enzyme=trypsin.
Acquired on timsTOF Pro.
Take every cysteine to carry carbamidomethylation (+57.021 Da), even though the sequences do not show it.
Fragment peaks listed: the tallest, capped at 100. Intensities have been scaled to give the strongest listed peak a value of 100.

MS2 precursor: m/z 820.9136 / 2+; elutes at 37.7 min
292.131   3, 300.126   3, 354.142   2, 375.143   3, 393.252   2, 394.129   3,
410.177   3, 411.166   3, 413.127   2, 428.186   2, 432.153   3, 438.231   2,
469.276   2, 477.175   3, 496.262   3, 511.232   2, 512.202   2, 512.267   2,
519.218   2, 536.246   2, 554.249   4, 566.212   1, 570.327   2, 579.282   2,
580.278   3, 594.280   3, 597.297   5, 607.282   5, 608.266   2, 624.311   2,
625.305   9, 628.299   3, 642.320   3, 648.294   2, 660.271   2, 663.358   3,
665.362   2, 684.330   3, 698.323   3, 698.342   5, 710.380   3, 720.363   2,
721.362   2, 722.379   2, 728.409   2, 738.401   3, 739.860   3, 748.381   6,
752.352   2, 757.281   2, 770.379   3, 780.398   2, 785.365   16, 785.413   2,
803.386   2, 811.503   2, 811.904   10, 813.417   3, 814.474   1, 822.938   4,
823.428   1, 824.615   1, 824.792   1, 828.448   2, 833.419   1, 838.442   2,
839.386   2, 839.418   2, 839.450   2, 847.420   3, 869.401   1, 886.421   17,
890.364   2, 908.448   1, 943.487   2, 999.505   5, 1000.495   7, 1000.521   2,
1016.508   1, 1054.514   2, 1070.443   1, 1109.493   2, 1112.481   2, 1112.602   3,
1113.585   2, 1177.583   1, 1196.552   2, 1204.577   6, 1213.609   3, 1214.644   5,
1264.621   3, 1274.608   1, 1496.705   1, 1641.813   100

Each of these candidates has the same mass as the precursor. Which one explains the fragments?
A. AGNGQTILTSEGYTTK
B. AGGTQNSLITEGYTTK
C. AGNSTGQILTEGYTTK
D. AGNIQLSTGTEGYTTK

AGNGQTILTSEGYTTK, labeled A.

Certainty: secure, 99%
Fragment ions:
886.42 y8
785.37 y7
811.90 parent-H2O 2+
625.31 b7-NH3
748.38 y14-NH3 2+
999.51 y9
698.34 y6
1112.60 y10
300.13 b4
411.17 b5-NH3
642.32 b7
410.18 b5-H2O
1213.61 y11
624.31 b7-H2O
512.20 b6-NH3
1054.51 b11-H2O
428.19 b5
838.44 b9-H2O
839.45 b9-H2O isotope
512.27 y4
943.49 b10
511.23 b6-H2O
839.42 b9-NH3
1274.61 b13-H2O
869.40 y8-NH3